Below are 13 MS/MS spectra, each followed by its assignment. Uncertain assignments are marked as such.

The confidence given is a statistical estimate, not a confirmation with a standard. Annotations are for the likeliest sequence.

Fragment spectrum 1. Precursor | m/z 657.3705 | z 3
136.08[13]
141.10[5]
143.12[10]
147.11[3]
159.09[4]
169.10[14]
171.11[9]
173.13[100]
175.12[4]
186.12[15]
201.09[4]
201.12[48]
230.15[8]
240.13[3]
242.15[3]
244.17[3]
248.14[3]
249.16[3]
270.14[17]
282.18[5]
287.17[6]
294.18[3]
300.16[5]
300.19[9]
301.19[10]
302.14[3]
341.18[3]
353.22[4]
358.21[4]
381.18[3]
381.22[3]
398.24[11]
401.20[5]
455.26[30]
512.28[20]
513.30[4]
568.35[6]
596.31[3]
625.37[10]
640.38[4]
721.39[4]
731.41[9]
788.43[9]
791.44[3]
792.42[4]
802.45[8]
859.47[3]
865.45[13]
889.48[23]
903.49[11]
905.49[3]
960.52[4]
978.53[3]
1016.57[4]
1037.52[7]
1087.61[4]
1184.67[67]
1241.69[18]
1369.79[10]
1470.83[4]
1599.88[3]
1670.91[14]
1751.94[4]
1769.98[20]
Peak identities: 147.11 (y1), 244.17 (y2), 301.19 (y3), 398.24 (y4), 455.26 (y5), 568.35 (y6), 731.41 (y7), 802.45 (y8), 903.49 (y9), 1016.57 (y10), 1087.61 (y11), 1184.67 (y12), 1369.79 (y13), 1470.83 (y14), 1599.88 (y15), 1670.91 (y16), 1769.98 (y17), 201.12 (b2), 300.19 (b3), 791.44 (y15-H2O^2+), 282.18 (b3-H2O), 353.22 (b4-H2O), 173.13 (a2), 141.10 (int(PA-CO)), 143.12 (int(VA-CO)), 169.10 (int(PA)), 171.11 (int(VA)), 201.09 (int(AE)), 287.17 (int(TK[+57.0215])), 300.16 (int(VAE)), 302.14 (int(AET)), 401.20 (int(VAET)), 136.08 (immonium Y)
Rank 1: TVVAETK[+57.0215]PALTAYLGPGPK
Reliability: medium
Runners-up: none in contention

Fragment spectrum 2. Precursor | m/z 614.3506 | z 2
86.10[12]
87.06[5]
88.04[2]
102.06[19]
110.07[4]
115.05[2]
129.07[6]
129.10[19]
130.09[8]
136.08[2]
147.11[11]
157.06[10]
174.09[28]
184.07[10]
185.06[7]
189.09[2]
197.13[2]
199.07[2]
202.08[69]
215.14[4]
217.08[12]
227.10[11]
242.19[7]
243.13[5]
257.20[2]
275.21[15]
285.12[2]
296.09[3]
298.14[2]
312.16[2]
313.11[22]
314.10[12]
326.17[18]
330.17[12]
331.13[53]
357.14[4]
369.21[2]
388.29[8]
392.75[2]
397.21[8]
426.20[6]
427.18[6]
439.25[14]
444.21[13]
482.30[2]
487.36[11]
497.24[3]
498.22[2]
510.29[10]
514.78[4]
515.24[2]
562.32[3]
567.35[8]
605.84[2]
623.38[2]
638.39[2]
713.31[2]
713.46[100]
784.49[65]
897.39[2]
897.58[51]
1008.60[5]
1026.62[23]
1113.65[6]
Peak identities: 147.11 (y1), 275.21 (y2), 388.29 (y3), 487.36 (y4), 713.46 (y6), 784.49 (y7), 392.75 (y7^2+), 897.58 (y8), 1026.62 (y9), 1113.65 (y10), 202.08 (b2), 331.13 (b3), 444.21 (b4), 515.24 (b5), 129.10 (y1-H2O), 130.09 (y1-NH3), 257.20 (y2-H2O), 1008.60 (y9-H2O), 184.07 (b2-H2O), 185.06 (b2-NH3), 313.11 (b3-H2O), 314.10 (b3-NH3), 426.20 (b4-H2O), 427.18 (b4-NH3), 497.24 (b5-H2O), 498.22 (b5-NH3), 87.06 (a1), 174.09 (a2), 605.84 (precursor-NH3^2+), 189.09 (int(SE-CO)), 199.07 (int(SE-H2O)), 215.14 (int(EL-CO)), 217.08 (int(SE)), 227.10 (int(PE)), 242.19 (int(LK)), 243.13 (int(EL)), 298.14 (int(APE)), 312.16 (int(SEL-H2O)), 326.17 (int(PEV)), 330.17 (int(SEL)), 397.21 (int(APEV)), 439.25 (int(PEVL)), 567.35 (int(PEVLK)), 86.10 (immonium L/I), 102.06 (immonium E)
Rank 1: NSELAPEVLKK
Reliability: high
Runners-up: none in contention
PTMs: none; Backbone bonds with an ion: 9 of 10; Protein's organism: Verticillium dahliae; Order not fixed by the main ion series: P6-E7

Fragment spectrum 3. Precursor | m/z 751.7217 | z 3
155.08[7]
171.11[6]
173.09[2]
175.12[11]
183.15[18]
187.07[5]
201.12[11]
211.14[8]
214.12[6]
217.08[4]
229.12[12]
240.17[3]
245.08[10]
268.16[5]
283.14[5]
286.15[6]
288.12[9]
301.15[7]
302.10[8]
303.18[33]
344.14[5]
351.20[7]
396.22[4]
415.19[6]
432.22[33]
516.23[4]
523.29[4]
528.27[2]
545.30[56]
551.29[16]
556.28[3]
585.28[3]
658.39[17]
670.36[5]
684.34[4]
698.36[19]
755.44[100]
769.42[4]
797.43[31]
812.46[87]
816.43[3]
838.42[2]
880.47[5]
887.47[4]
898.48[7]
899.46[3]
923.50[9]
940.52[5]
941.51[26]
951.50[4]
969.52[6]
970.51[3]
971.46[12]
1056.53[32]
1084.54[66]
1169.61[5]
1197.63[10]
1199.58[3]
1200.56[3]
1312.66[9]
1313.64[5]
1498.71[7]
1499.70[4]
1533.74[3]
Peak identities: 175.12 (y1), 303.18 (y2), 432.22 (y3), 545.30 (y4), 658.39 (y5), 755.44 (y6), 812.46 (y7), 941.51 (y8), 1056.53 (y9), 1169.61 (y10), 171.11 (b2), 551.29 (b6), 698.36 (b7), 797.43 (b8), 898.48 (b9), 969.52 (b10), 1084.54 (b11), 1197.63 (b12), 1312.66 (b13), 1498.71 (b15), 286.15 (y2-NH3), 528.27 (y4-NH3), 923.50 (y8-H2O), 396.22 (b5-H2O), 880.47 (b9-H2O), 951.50 (b10-H2O), 670.36 (a7), 155.08 (int(GP)), 173.09 (int(AT)), 183.15 (int(PI-CO)), 187.07 (int(AD)), 201.12 (int(VT)), 211.14 (int(PI)), 217.08 (int(DE-CO)), 229.12 (int(DL)), 245.08 (int(DE)), 268.16 (int(GPI)), 288.12 (int(TAD)), 301.15 (int(GATA)), 302.10 (int(DEG)), 344.14 (int(DLD)), 415.19 (int(ADLD))
Rank 1: IGATAHFVTADLDEGPIIEQR
Reliability: high
Runners-up: none in contention
PTMs: none; Backbone bonds with an ion: 16 of 20; Protein's organism: Verticillium dahliae; Order not fixed by the main ion series: I1-G2, A3-H6

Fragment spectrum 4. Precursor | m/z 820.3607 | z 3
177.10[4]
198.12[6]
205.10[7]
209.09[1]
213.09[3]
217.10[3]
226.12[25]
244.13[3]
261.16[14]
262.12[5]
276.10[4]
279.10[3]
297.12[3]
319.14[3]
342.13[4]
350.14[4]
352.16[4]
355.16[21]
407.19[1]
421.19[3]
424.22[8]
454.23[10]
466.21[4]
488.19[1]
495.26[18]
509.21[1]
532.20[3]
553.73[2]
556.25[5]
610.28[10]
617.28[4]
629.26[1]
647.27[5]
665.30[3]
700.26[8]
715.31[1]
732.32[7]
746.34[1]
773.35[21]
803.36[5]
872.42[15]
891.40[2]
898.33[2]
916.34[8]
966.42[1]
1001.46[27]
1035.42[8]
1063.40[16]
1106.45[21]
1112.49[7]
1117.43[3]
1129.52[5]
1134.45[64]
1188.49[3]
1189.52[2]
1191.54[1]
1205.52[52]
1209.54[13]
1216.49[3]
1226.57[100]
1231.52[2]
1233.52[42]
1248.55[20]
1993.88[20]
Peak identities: 261.16 (y2), 424.22 (y3), 495.26 (y4), 610.28 (y5), 773.35 (y6), 872.42 (y7), 1001.46 (y8), 1129.52 (y9), 1226.57 (y10), 1993.88 (y17), 205.10 (b2), 352.16 (b3), 466.21 (b4), 916.34 (b8), 1063.40 (b9), 1134.45 (b10), 1233.52 (b11), 244.13 (y2-NH3), 407.19 (y3-NH3), 1112.49 (y9-NH3), 556.25 (y9-H2O^2+), 1209.54 (y10-NH3), 898.33 (b8-H2O), 1117.43 (b10-NH3), 1216.49 (b11-NH3), 177.10 (a2), 1035.42 (a9), 1106.45 (a10), 1205.52 (a11), 198.12 (int(PQ-CO)), 226.12 (int(PQ)), 262.12 (int(FN)), 279.10 (int(YD)), 319.14 (int(GFN)), 350.14 (int(YDA)), 355.16 (int(PQE)), 454.23 (int(VPQE)), 732.32 (int(PQEVYD))
Rank 1: FGFNPDESFAVPQEVYDAYNK plus a sodium ion in place of a proton (+21.982 Da), site not determined
Reliability: fairly high
Runners-up: none in contention
Protein's organism: Verticillium dahliae

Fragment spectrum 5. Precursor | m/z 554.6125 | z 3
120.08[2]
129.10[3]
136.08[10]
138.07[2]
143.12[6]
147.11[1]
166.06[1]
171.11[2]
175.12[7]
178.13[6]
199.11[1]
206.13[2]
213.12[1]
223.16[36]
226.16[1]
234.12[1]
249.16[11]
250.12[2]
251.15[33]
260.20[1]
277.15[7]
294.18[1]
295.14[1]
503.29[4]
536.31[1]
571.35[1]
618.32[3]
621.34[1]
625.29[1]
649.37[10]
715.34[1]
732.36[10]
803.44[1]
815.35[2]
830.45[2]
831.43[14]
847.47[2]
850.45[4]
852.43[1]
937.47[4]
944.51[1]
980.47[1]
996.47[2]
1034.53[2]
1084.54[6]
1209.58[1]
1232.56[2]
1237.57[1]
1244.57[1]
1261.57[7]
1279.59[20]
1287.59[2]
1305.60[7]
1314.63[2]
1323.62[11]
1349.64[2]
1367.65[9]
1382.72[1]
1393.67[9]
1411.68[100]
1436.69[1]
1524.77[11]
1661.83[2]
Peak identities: 175.12 (y1), 649.37 (y5), 847.47 (y7), 1314.63 (y11), 1411.68 (y12), 1524.77 (y13), 251.15 (b2), 1393.67 (y12-H2O), 223.16 (a2), 1661.83 (precursor), 171.11 (int(PT-CO)), 199.11 (int(PT)), 249.16 (int(LY-CO)), 277.15 (int(LY)), 136.08 (immonium Y)
Rank 1: HLPTESQPTPTLYR with a sodium ion in place of a proton (+21.982 Da); the site is not settled
Reliability: low
Runners-up: none in contention

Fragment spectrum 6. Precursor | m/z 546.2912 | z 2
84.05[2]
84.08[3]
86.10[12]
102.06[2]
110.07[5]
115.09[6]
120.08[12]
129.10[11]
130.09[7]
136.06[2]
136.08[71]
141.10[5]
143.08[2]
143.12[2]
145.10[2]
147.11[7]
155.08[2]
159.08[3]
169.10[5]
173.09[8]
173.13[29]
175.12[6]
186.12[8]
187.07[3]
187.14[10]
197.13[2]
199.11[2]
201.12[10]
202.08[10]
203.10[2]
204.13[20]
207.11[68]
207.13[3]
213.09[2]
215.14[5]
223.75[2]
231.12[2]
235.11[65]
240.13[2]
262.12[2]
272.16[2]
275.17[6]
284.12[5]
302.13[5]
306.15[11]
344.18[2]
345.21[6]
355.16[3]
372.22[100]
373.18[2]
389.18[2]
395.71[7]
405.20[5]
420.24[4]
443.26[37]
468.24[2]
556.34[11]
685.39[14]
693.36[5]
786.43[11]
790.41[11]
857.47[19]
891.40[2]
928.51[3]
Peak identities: nothing assigned
Rank 1: no peptide assigned

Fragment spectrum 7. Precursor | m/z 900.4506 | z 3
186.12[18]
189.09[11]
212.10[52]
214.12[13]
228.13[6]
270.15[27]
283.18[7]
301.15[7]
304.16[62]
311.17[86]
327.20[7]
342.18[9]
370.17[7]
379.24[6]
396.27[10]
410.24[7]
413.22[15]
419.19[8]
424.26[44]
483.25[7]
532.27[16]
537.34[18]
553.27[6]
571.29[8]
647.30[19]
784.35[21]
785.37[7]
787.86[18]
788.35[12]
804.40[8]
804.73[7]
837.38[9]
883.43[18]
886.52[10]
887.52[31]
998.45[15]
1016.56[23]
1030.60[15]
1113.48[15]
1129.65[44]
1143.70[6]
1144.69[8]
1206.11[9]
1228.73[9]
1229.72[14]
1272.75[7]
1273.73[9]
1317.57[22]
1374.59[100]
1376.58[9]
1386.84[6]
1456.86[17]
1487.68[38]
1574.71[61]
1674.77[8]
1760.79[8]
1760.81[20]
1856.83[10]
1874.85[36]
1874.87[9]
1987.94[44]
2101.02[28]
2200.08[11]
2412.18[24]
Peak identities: 304.16 (y2), 419.19 (y3), 532.27 (y4), 647.30 (y5), 883.43 (y7), 998.45 (y8), 1113.48 (y9), 1317.57 (y11), 1374.59 (y12), 1487.68 (y13), 1574.71 (y14), 787.86 (y14^2+), 1760.81 (y16), 1874.85 (y17), 1987.94 (y18), 2101.02 (y19), 2200.08 (y20), 1206.11 (y22^2+), 804.40 (y22^3+), 189.09 (b2), 1856.83 (y17-H2O), 270.15 (b3-H2O), 186.12 (int(NV-CO)), 212.10 (int(PN)), 214.12 (int(NV)), 228.13 (int(IN)), 301.15 (int(NSV)), 311.17 (int(VPN)), 327.20 (int(NVL)), 410.24 (int(VPNV)), 424.26 (int(PNVL)), 537.34 (int(PNVLI))
Rank 1: STVPNVLINSVSIGGFDDVHDLDER picked at isotope +1
Reliability: high
Runners-up: none in contention
PTMs: none; Backbone bonds with an ion: 18 of 24; Order not fixed by the main ion series: S1-T2, P4-N5, S10-V11, G15-F16, V19-H20, E24-R25

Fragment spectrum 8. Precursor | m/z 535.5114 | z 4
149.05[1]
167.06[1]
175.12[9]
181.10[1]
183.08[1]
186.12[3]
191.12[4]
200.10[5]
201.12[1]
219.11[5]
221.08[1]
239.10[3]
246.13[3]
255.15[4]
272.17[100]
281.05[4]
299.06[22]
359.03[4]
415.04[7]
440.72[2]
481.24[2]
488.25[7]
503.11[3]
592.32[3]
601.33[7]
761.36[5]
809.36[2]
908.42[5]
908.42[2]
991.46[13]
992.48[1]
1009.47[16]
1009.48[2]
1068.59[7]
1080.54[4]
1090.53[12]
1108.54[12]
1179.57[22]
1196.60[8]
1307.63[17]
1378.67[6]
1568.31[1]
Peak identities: 175.12 (y1), 272.17 (y2), 488.25 (y4), 601.33 (y5), 761.36 (y6), 809.36 (b7), 908.42 (b8), 1009.47 (b9), 1108.54 (b10), 1179.57 (b11), 1307.63 (b12), 1378.67 (b13), 255.15 (y2-NH3), 991.46 (b9-H2O), 1090.53 (b10-H2O), 1080.54 (a10), 200.10 (int(AQ)), 201.12 (int(VT))
Rank 1: [+43.0058]-FAAMHAHVTVAQAC[+57.0215]LTDPR
Reliability: low
Runners-up: none in contention

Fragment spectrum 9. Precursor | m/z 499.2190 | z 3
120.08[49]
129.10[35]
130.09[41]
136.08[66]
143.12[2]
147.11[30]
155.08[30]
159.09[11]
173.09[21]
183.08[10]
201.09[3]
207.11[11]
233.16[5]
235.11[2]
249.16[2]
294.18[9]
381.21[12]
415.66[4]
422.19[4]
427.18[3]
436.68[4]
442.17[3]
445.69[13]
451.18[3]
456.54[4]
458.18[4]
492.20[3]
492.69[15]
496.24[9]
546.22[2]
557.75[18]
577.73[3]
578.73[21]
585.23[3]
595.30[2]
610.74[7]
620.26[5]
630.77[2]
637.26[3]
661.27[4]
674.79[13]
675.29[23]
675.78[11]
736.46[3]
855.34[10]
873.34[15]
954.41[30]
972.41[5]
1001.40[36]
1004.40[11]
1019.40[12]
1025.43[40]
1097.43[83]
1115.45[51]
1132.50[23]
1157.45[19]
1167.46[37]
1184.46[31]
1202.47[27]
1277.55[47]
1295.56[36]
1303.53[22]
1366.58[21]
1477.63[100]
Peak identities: 147.11 (y1), 294.18 (y2), 381.21 (y3), 496.24 (y4), 595.30 (y5), 1019.40 (y8), 1132.50 (y9), 1295.56 (y10), 1366.58 (y11), 201.09 (b2), 1115.45 (b9), 1202.47 (b10), 129.10 (y1-H2O), 130.09 (y1-NH3), 1001.40 (y8-H2O), 557.75 (y9-H2O^2+), 1277.55 (y10-H2O), 674.79 (y11-H2O^2+), 675.29 (y11-NH3^2+), 183.08 (b2-H2O), 1097.43 (b9-H2O), 1184.46 (b10-H2O), 173.09 (a2), 207.11 (int(AY-CO)), 235.11 (int(AY)), 120.08 (immonium F), 136.08 (immonium Y), 159.09 (immonium W)
Rank 1: EAYLEWAVDSFK with a calcium ion in place of two protons (+37.947 Da); the site is not settled
Reliability: fairly high
Runners-up: none in contention
Protein's organism: Verticillium dahliae

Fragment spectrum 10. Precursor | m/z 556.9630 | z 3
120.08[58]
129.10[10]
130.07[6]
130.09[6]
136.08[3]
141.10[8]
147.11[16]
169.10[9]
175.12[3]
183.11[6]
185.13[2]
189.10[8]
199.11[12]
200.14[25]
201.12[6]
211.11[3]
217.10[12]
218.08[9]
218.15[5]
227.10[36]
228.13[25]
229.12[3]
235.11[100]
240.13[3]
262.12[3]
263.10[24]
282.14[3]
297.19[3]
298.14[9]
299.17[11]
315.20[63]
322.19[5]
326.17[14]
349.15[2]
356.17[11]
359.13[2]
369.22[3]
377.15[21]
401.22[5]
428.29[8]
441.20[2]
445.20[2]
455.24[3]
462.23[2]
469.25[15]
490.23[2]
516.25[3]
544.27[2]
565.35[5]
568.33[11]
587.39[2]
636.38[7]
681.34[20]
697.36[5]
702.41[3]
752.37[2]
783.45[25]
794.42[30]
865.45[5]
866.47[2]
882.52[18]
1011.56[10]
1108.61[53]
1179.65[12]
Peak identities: 147.11 (y1), 218.15 (y2), 315.20 (y3), 428.29 (y4), 565.35 (y5), 636.38 (y6), 783.45 (y7), 882.52 (y8), 1011.56 (y9), 1108.61 (y10), 1179.65 (y11), 263.10 (b2), 377.15 (b3), 490.23 (b4), 129.10 (y1-H2O), 130.09 (y1-NH3), 200.14 (y2-H2O), 201.12 (y2-NH3), 297.19 (y3-H2O), 359.13 (b3-H2O), 235.11 (a2), 349.15 (a3), 462.23 (a4), 141.10 (int(AP-CO)), 169.10 (int(AP)), 185.13 (int(LA)), 199.11 (int(PE-CO)), 211.11 (int(EV-H2O)), 227.10 (int(PE)), 228.13 (int(NL)), 229.12 (int(EV)), 262.12 (int(FN)), 298.14 (int(APE)), 299.17 (int(NLA)), 322.19 (int(AHI)), 326.17 (int(PEV)), 356.17 (int(FAH)), 455.24 (int(VFAH)), 469.25 (int(FAHI)), 681.34 (int(PEVFAH)), 120.08 (immonium F)
Rank 1: N[+0.9840]FNLAPEVFAHIPAK
Reliability: fairly high
Runners-up: NFN[+0.9840]LAPEVFAHIPAK, very low
These differ only in where the modification sits.
PTMs: deamidation on N1; Backbone bonds with an ion: 13 of 14; Protein's organism: Verticillium dahliae; Order not fixed by the main ion series: N1-F2

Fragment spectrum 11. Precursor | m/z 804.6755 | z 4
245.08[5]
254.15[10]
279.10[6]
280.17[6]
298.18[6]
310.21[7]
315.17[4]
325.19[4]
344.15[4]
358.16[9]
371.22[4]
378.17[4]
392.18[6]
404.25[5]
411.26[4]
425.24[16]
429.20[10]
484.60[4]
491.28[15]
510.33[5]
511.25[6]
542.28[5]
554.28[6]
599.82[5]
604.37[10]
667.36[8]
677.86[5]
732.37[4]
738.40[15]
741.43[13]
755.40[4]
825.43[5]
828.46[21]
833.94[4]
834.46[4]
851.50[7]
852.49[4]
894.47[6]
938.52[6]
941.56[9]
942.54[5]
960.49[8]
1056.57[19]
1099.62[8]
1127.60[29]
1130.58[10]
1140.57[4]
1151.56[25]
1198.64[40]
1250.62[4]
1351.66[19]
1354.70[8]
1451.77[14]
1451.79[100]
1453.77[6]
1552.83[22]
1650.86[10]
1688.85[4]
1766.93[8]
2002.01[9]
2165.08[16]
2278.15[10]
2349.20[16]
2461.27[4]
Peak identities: 404.25 (y4), 491.28 (y5), 604.37 (y6), 741.43 (y7), 371.22 (y7^2+), 828.46 (y8), 1056.57 (y10), 1127.60 (y11), 1198.64 (y12), 599.82 (y12^2+), 677.86 (y14^2+), 1451.79 (y15), 484.60 (y15^3+), 1552.83 (y16), 833.94 (y17^2+), 2002.01 (y20), 2165.08 (y21), 2278.15 (y22), 2349.20 (y23), 298.18 (b3), 411.26 (b4), 510.33 (b5), 938.52 (b9), 1351.66 (b12), 825.43 (y17-NH3^2+), 1130.58 (y22-H2O^2+), 280.17 (b3-H2O), 1354.70 (b26-NH3^2+), 245.08 (int(DE)), 254.15 (int(PGV)), 310.21 (int(PLV)), 315.17 (int(VNT)), 325.19 (int(PGVA)), 344.15 (int(VDE)), 358.16 (int(DEL)), 425.24 (int(PLVD)), 429.20 (int(DELA)), 511.25 (int(PGVAAD)), 554.28 (int(PLVDE))
Rank 1: LSPLVDELALYDVVNTPGVAADLSHISSVAK, carrying a sodium ion in place of a proton (+21.982 Da) at an undetermined site
Reliability: fairly high
Runners-up: none in contention

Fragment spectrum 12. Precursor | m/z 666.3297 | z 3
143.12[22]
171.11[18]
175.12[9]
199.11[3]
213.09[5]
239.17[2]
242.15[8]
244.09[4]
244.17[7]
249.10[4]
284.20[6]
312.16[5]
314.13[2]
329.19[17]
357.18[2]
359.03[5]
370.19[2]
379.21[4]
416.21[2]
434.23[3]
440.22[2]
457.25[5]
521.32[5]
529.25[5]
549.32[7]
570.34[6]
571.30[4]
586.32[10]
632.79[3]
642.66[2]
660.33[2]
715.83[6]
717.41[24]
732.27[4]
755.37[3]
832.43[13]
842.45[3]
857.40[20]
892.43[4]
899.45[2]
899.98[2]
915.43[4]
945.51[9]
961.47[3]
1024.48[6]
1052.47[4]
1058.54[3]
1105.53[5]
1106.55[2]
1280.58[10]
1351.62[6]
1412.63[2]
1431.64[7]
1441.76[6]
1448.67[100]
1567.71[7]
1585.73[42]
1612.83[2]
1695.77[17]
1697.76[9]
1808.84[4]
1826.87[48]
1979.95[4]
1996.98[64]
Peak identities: nothing assigned
Rank 1: unidentified

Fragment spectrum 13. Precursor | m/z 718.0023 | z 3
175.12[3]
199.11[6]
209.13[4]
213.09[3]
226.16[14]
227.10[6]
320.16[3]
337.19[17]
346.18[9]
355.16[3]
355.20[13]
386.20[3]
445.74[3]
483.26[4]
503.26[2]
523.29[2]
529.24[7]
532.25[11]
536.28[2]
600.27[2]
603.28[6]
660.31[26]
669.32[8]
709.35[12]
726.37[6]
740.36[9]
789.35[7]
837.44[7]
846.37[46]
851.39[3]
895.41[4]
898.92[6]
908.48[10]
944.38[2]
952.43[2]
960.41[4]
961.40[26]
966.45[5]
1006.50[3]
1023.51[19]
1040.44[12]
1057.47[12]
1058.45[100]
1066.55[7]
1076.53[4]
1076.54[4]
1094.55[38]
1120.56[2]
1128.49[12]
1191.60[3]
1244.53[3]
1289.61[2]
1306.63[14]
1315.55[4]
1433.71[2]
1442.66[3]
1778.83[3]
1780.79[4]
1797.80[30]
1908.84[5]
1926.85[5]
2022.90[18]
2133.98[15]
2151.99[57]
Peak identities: 175.12 (y1), 346.18 (y3), 532.25 (y5), 603.28 (y6), 660.31 (y7), 789.35 (y8), 846.37 (y9), 961.40 (y10), 1058.45 (y11), 1315.55 (y14), 1797.80 (y19), 1926.85 (y20), 226.16 (b2), 355.20 (b3), 523.29 (b5), 709.35 (b7), 837.44 (b8), 908.48 (b9), 1023.51 (b10), 1094.55 (b11), 1191.60 (b12), 1306.63 (b13), 944.38 (y10-NH3), 1040.44 (y11-H2O), 1908.84 (y20-H2O), 209.13 (b2-NH3), 337.19 (b3-H2O), 445.74 (b9-H2O^2+), 1076.54 (b11-H2O), 1289.61 (b13-NH3), 1066.55 (a11), 2151.99 (precursor), 199.11 (int(PE-CO)), 213.09 (int(PN[+0.9840])), 227.10 (int(PE)), 355.16 (int(EPAG)), 386.20 (int(AGEK)), 483.26 (int(PAGEK))
Rank 1: KPEPAGEKADAPN[+0.9840]GEGAGEGNR
Reliability: high
Runners-up: none in contention
PTMs: deamidation on N13; Backbone bonds with an ion: 16 of 21; Protein's organism: Verticillium dahliae; Order not fixed by the main ion series: K1-P2, P4-A5, G6-E7, G18-E19, G20-N21

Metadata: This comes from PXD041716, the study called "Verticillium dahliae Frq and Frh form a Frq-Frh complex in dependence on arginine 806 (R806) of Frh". Species of origin: Verticillium dahliae JR2. Digested with trypsin. Spectrometer: Q Exactive HF. Fragment peaks have been charge-reduced to 1+ wherever their charge could be determined.